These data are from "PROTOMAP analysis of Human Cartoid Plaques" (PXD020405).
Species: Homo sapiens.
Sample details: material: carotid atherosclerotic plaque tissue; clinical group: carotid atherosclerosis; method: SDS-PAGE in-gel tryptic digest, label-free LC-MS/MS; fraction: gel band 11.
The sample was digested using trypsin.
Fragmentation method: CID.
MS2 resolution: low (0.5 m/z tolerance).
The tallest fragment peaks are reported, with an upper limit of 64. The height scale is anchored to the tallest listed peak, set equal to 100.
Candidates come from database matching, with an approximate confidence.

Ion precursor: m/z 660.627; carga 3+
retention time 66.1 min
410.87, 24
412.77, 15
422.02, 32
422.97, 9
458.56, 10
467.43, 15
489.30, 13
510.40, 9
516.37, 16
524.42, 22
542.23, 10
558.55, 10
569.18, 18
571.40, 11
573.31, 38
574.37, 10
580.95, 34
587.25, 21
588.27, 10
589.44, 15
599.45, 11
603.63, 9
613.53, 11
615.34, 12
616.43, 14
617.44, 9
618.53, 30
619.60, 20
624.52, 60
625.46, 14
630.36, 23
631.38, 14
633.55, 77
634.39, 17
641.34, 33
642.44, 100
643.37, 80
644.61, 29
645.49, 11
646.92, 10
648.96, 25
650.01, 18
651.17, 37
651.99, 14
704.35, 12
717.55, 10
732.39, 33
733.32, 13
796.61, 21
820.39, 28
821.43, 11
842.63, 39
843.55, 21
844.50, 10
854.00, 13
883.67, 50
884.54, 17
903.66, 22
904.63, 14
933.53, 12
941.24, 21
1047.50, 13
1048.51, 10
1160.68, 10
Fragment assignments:
m/z 516.37: y4
m/z 573.31: y5
m/z 820.39: y7
m/z 410.87: y7^2
m/z 933.53: y8
m/z 467.43: y8^2
m/z 613.53: y10^2
m/z 796.61: y13^2
m/z 883.67: y14^2
m/z 941.24: y15^2
m/z 1047.50: b8
m/z 524.42: b8^2
m/z 1160.68: b9
m/z 580.95: b9^2
m/z 704.35: b11^2
m/z 854.00: b14^2
m/z 903.66: b15^2
m/z 574.37: y5 iso1
m/z 821.43: y7 iso1
m/z 1048.51: b8 iso1
Suggested sequence: VDC(+71.04)TQHYELC(+57.02)SGNQVR
Assignment confidence: high
PTMs: propionamide on C3 and carbamidomethylation on C10
Formula: C80H126N26O29S2
Backbone bonds with an ion: 10 of 15
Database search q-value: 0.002
Source protein: Thioredoxin domain-containing protein 5 (TXNDC5, Q8NBS9)
Location: 245-260
Organism: Homo sapiens
Observed mass: 1978.859 Da